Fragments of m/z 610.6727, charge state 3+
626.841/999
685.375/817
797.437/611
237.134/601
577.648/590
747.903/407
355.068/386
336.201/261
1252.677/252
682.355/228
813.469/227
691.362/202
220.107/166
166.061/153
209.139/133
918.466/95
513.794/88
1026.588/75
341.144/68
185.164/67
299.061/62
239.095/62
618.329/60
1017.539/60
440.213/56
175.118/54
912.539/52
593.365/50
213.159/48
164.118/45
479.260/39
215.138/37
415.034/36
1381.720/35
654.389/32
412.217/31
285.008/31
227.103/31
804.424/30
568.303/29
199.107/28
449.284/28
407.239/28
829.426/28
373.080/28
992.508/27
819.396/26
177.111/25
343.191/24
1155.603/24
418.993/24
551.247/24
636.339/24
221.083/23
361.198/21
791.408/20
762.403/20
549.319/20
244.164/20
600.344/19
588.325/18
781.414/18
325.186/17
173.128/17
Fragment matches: 175.118 (y1 +R), 361.198 (y2 +W), 588.325 (y4 +NL), 685.375 (y5 +P), 343.191 (y5^2), 813.469 (y6 +K), 407.239 (y6^2), 912.539 (y7 +V), 1026.588 (y8 +N), 513.794 (y8^2), 1252.677 (y10 +PE), 626.841 (y10^2), 1381.720 (y11 +E), 691.362 (y11^2), 747.903 (y12^2 +I), 797.437 (y13^2 +V), 577.648 (y14^3 +H), 237.134 (b2 +VH), 336.201 (b3 +V), 449.284 (b4 +I), 804.424 (b7 +EPE), 918.466 (b8 +N), 1017.539 (b9 +V), 618.329 (y10-17^2), 682.355 (y11-18^2), 209.139 (a2), 185.164 (internal VI-28), 199.107 (internal EP-28), 213.159 (internal VI), 227.103 (internal EP), 325.186 (internal PNL), 341.144 (internal PEN), 440.213 (internal PENV), 479.260 (internal HVIE), 568.303 (internal PENVK)
Proposed peptides:
- VHVIEPENVKPNLWR - almost certain
Mods: none; Calculated monoisotopic mass: 1828.9948 Da; Precursor mass error: +0.8 ppm; Share of listed intensity explained: 81%; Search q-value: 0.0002; Source protein: AT5g04600/T32M21_200 (T32M21_200, Q9LZ65); Organism: Arabidopsis thaliana; Measured neutral mass: 1828.996 Da

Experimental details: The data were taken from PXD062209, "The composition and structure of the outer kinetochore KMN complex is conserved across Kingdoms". The sample was obtained from Arabidopsis thaliana. Arabidopsis cell cultures expressing GSrhino-tagged baits; GSrhino affinity pull-down, on-bead tryptic digestion; LC-MS/MS on Q Exactive; NSAF-based filtering against a control AP-MS dataset. Recorded for this sample: material: cell suspension culture; extract: GSrhino affinity purification, on-bead digest. Protein cleavage by trypsin. Instrument = Q Exactive.